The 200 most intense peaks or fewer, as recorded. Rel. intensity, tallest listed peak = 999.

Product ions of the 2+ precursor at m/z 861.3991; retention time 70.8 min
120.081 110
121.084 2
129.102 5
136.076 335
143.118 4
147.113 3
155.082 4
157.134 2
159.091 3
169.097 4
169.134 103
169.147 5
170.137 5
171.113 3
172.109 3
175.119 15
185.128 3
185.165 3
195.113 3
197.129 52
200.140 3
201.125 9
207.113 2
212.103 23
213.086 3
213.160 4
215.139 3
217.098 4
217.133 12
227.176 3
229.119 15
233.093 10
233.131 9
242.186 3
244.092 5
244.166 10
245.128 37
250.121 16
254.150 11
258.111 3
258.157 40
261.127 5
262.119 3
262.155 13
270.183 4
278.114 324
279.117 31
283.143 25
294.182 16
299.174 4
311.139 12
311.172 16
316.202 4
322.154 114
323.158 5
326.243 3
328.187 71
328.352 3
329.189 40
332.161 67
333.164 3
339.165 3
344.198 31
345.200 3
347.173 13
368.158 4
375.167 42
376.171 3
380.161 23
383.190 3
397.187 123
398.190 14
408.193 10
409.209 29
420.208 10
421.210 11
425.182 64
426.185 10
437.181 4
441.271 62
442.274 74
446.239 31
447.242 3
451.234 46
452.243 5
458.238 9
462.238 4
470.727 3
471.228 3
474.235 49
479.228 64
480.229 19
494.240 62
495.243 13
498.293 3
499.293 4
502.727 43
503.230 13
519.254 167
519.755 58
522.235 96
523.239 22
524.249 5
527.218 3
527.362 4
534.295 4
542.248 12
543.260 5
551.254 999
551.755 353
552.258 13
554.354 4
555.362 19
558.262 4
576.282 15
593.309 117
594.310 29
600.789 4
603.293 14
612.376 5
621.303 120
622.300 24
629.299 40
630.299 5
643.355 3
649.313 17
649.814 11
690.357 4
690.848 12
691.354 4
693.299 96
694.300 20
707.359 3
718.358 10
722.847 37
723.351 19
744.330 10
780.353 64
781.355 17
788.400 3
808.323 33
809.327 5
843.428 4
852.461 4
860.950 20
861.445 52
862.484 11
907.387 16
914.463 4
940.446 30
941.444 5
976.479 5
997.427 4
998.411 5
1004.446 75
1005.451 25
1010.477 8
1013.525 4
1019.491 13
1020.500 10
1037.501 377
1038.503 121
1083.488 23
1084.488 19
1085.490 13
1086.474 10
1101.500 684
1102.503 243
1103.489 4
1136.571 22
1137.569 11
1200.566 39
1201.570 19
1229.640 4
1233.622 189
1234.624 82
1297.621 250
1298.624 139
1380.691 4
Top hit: GGYFPVPPVDAGQDM(+15.99)R [near certain]
Mods: oxidation on M15
Mass error: -2.5 ppm
Matched intensity: 84%
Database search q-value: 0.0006
Source protein: Glutamine synthetase (glnA, A0A3G8M7X7)
Neutral mass: 1720.784 Da
Order not shown by the fragments: G1-Y3, A11-Q13
What each peak is:
- immonium F, 120.08
- immonium F+i, 121.08
- immonium Y, 136.08
- internal-PV-CO, 169.13
- internal-PV-CO+i, 170.14
- y1, 175.12
- internal-PP, 195.11
- internal-PV, 197.13
- internal-FP-CO, 217.13
- internal-QD, 244.09
- internal-FP, 245.13
- a3, 250.12
- y2-CH4SO, 258.16
- b3, 278.11
- b3+i, 279.12
- internal-YF-CO, 283.14
- internal-PVP, 294.18
- internal-YF, 311.14
- y2, 322.15
- y2+i, 323.16
- internal-FPV, 344.20
- internal-FPV+i, 345.20
- internal-GYF, 368.16
- internal-PVDA, 383.19
- a4, 397.19
- a4+i, 398.19
- internal-YFP, 408.19
- internal-PPVD, 409.21
- b4, 425.18
- b4+i, 426.19
- y3, 437.18
- y9-CH4SO^2, 470.73
- y9-CH4SO^2+i, 471.23
- a5, 494.24
- a5+i, 495.24
- y9^2, 502.73
- y9^2+i, 503.23
- y10-CH4SO^2, 519.25
- y10-CH4SO^2+i, 519.76
- b5, 522.24
- b5+i, 523.24
- y10-H2O^2, 542.25
- y10^2, 551.25
- y10^2+i, 551.76
- y10^2+2i, 552.26
- y5-CH4SO, 558.26
- a6, 593.31
- a6+i, 594.31
- y11^2, 600.79
- b6-H2O, 603.29
- b6, 621.30
- y6-CH4SO, 629.30
- y6-CH4SO+i, 630.30
- y12^2, 649.31
- y12^2+i, 649.81
- a7, 690.36
- y13-CH4SO^2, 690.85
- y13-CH4SO^2+i, 691.35
- y6, 693.30
- y6+i, 694.30
- b7, 718.36
- y13^2, 722.85
- y13^2+i, 723.35
- y7-CH4SO, 744.33
- y7, 808.32
- y7+i, 809.33
- y8, 907.39
- y9-CH4SO, 940.45
- y9-CH4SO+i, 941.44
- y9, 1004.45
- y9+i, 1005.45
- y10-CH4SO, 1037.50
- y10-CH4SO+i, 1038.50
- y10-H2O, 1083.49
- y10-H2O+i, 1084.49
- y10-H2O+2i, 1085.49
- y10, 1101.50
- y10+i, 1102.50
- y11-CH4SO, 1136.57
- y11-CH4SO+i, 1137.57
- y11, 1200.57
- y11+i, 1201.57
- y12-CH4SO, 1233.62
- y12-CH4SO+i, 1234.62
- y12, 1297.62
- y12+i, 1298.62
- y13-CH4SO, 1380.69

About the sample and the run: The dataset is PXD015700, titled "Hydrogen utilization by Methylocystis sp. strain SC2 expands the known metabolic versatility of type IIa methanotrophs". Taxonomy: Methylocystis hydrogenophila. Sample conditions: strain: SC2; material: cells. Proteins were cut into peptides with trypsin. What were the spectra measured on? Q Exactive.